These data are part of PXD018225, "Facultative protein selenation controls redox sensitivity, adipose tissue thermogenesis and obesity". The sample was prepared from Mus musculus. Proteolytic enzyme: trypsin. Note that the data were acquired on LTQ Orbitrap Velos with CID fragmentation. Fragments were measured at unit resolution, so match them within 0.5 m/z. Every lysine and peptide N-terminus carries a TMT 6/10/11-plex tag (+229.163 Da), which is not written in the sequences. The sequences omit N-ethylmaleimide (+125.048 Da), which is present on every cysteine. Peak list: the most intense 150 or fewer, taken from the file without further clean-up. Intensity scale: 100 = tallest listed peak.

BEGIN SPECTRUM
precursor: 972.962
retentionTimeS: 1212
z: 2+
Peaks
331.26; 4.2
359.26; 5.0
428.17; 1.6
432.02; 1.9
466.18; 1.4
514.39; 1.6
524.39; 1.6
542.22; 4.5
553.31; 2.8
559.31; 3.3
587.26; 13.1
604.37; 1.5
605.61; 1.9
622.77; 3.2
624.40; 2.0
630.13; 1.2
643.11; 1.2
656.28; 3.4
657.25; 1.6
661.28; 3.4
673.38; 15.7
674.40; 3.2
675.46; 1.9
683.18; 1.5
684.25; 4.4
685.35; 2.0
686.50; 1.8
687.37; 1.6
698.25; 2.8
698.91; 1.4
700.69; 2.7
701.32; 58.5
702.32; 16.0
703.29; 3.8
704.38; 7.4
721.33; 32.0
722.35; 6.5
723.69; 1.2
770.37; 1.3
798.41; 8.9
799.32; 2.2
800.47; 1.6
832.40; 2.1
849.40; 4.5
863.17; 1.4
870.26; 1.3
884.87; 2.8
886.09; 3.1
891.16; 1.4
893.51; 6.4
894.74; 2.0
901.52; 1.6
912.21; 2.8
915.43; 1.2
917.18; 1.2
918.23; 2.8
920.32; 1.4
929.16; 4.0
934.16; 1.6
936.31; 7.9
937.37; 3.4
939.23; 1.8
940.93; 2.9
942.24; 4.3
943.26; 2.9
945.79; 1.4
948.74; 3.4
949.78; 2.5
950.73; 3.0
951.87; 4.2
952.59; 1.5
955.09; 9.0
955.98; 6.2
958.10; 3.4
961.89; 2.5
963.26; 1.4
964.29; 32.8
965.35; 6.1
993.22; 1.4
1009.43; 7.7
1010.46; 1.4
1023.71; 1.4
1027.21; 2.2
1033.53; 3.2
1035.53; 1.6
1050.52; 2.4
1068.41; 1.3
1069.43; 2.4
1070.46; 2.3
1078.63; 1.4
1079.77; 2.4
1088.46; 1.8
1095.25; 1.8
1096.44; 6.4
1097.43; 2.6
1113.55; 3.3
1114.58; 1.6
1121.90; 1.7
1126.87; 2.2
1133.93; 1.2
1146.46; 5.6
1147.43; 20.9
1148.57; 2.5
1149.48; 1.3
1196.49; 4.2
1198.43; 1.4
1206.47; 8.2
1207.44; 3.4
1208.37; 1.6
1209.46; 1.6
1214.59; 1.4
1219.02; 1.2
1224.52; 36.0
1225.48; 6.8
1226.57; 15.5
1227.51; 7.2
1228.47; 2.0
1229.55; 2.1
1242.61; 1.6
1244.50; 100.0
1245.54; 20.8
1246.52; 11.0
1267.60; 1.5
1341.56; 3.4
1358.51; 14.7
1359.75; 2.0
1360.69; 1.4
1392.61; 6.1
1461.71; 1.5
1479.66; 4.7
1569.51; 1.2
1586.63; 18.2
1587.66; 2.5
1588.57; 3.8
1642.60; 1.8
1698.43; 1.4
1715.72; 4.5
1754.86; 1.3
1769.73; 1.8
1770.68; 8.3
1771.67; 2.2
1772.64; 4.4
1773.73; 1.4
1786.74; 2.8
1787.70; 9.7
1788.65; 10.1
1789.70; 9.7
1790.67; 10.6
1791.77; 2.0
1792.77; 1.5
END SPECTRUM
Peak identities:
331.26  a1
359.26  b1
553.31  y4
559.31  a2
587.26  b2
622.77  y11^2
673.38  a3
684.25  b3-17
685.35  b3-17 13C
701.32  b3
702.32  b3 13C
704.38  y6-17
721.33  y6
722.35  y6 13C
798.41  b4
799.32  b4 13C
832.40  y7-17
849.40  y7
936.31  y8
937.37  y8 13C
964.29  precursor-18^2
1009.43  b6
1010.46  b6 13C
1050.52  y9
1096.44  b7
1097.43  b7 13C
1147.43  y10
1148.57  y10 13C
1196.49  a8
1206.47  b8-18
1224.52  b8
1225.48  b8 13C
1226.57  y11-18
1244.50  y11
1245.54  y11 13C
1341.56  y12-17
1358.51  y12
1392.61  b10
1479.66  b11
1586.63  y13
1587.66  y13 13C
1770.68  b13
1771.67  b13 13C
ID: ECNPPNSQPASYQR
Probability correct: 99%
PTMs: only the fixed ones; Calculated monoisotopic mass: 1943.8999 Da; Share of listed intensity explained: 64%; Bonds covered: 11 of 13; Protein match: Peptidyl-prolyl cis-trans isomerase G (Ppig, A2AR02); Taxon: Mus musculus; Order not fixed by the main ion series: P9-A10, Y12-Q13